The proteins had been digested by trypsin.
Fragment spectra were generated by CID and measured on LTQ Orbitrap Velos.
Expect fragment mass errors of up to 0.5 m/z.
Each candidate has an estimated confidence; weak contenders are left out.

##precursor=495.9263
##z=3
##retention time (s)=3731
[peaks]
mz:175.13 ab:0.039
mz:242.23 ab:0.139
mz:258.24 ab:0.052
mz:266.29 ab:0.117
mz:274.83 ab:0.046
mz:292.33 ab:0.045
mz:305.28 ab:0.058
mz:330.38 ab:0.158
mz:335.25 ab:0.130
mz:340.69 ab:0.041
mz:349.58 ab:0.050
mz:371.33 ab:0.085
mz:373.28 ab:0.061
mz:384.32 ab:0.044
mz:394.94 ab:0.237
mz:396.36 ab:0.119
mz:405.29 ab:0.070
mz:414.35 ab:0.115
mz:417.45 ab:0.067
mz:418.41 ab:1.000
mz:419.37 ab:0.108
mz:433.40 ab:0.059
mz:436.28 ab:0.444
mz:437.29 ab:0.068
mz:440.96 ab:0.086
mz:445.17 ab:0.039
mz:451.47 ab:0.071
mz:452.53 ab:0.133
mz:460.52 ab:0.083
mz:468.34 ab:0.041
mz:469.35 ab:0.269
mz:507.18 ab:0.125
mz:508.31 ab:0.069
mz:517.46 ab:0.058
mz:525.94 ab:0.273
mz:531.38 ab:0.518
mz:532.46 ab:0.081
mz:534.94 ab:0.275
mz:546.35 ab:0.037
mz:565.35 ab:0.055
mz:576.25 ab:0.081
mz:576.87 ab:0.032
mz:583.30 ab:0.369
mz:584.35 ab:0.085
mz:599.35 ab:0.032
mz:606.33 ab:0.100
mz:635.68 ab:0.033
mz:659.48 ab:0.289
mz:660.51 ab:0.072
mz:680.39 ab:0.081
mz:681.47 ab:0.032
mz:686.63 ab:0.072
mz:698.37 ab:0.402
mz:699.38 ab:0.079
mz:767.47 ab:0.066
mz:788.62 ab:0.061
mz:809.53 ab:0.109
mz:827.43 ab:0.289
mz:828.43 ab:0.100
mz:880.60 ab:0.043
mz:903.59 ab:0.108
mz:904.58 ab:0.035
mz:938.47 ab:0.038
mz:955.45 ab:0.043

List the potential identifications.
(+304.21)-ILQEDFTC(+57.02)R, probability 0.99

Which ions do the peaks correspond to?
- 175.13: y1
- 266.29: b2^2
- 292.33: y4^2
- 330.38: b3^2
- 335.25: y2
- 394.94: b4^2
- 414.35: y6^2
- 418.41: b1
- 419.37: b1 isotope
- 436.28: y3
- 437.29: y3 isotope
- 452.53: b5^2
- 469.35: y7-H2O^2
- 525.94: b6^2 or y8-H2O^2
- 531.38: b2
- 532.46: b2 isotope
- 534.94: y8^2
- 565.35: y4-H2O
- 576.25: b7^2
- 583.30: y4
- 584.35: y4 isotope
- 659.48: b3
- 660.51: b3 isotope
- 680.39: y5-H2O
- 681.47: y5-H2O isotope
- 698.37: y5
- 699.38: y5 isotope
- 788.62: b4
- 827.43: y6
- 828.43: y6 isotope
- 903.59: b5
- 904.58: b5 isotope
- 938.47: y7-NH3
- 955.45: y7

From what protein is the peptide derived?
Prolow-density lipoprotein receptor-related protein 1 (Lrp1, G3V928, Rattus norvegicus), residues 2511 to 2519.

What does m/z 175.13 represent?
The ion observed at m/z 175.13 is y1. It represents the last residue (R), charge 1+.